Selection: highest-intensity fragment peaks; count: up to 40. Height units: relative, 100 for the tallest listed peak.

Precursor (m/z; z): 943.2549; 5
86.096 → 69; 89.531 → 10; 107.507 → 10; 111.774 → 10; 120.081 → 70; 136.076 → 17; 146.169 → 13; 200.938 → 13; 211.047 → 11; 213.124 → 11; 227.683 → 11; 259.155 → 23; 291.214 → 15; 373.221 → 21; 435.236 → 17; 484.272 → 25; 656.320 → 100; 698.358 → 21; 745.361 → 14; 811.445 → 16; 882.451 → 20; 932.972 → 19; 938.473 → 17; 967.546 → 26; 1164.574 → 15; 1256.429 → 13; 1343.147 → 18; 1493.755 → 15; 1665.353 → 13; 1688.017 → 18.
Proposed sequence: (+144.10)-NPQVDIAEDNAFFPSEYSLSQYTSPVSDLDGVDYPK(+144.10)PYR - uncertain, 60%; or anything else - uncertain, 40%
Observed mass: 4711.238 Da
Identified fragments:
86.096 → 69 (immonium L/I); 89.531 → 10 (?); 107.507 → 10 (?); 111.774 → 10 (?); 120.081 → 70 (immonium F); 136.076 → 17 (immonium Y); 146.169 → 13 (?); 200.938 → 13 (?); 211.047 → 11 (?); 213.124 → 11 (?); 227.683 → 11 (?); 259.155 → 23 (b1); 291.214 → 15 (?); 373.221 → 21 (?); 435.236 → 17 (y3); 484.272 → 25 (b3); 656.320 → 100 (?); 698.358 → 21 (b5); 745.361 → 14 (?); 811.445 → 16 (b6); 882.451 → 20 (?); 932.972 → 19 (y15++); 938.473 → 17 (?); 967.546 → 26 (y6); 1164.574 → 15 (?); 1256.429 → 13 (?); 1343.147 → 18 (?); 1493.755 → 15 (?); 1665.353 → 13 (?); 1688.017 → 18 (?).

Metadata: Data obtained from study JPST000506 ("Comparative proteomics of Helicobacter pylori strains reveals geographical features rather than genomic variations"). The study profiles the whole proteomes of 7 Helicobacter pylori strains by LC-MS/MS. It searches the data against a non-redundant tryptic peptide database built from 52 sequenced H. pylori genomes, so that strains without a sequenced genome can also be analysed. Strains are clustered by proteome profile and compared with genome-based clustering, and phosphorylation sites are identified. The digestion used trypsin.